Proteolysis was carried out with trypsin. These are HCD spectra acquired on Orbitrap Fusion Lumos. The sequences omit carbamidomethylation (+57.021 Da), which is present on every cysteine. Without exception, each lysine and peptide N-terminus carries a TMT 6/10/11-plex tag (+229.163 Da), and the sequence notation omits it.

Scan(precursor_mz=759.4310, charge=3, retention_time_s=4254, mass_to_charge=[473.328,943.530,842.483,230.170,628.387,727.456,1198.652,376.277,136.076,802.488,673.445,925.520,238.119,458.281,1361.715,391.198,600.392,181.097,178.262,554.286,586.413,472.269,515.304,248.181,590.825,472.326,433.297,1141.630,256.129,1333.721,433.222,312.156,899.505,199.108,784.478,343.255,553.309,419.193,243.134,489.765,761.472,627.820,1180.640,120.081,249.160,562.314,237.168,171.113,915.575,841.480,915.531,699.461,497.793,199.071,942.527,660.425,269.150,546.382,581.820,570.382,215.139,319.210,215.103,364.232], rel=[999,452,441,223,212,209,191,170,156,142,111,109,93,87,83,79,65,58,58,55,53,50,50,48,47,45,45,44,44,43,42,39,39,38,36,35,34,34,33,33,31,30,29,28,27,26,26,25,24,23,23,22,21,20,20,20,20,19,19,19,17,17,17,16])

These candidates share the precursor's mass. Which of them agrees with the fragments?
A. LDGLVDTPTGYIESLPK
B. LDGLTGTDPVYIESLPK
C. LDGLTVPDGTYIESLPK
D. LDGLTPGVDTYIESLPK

The answer is A, LDGLVDTPTGYIESLPK. Matched fragment ions of the b and y series: 17 for A, 13 for B, 13 for C and 13 for D.

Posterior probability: 0.99
Ion assignments:
- y2, 473.328
- b7, 943.530
- b6, 842.483
- tag ion, 230.170
- b4, 628.387
- b5, 727.456
- b10, 1198.652
- y1, 376.277
- Y immonium, 136.076
- y5, 802.488
- y4, 673.445
- b7-H2O, 925.520
- PTG-H2O internal, 238.119
- b2, 458.281
- b11, 1361.715
- a4, 600.392
- TP-H2O internal, 181.097
- y3, 586.413
- b3, 515.304
- b9, 1141.630
- PTG internal, 256.129
- a11, 1333.721
- TP internal, 199.108
- y5-H2O, 784.478
- b1, 343.255
- PTGY internal, 419.193
- IE internal, 243.134
- b10-H2O, 1180.640
- y2^2, 237.168
- GL internal, 171.113
- y6, 915.575
- a7, 915.531
- a5, 699.461
- IE-CO internal, 215.139
- VD internal, 215.103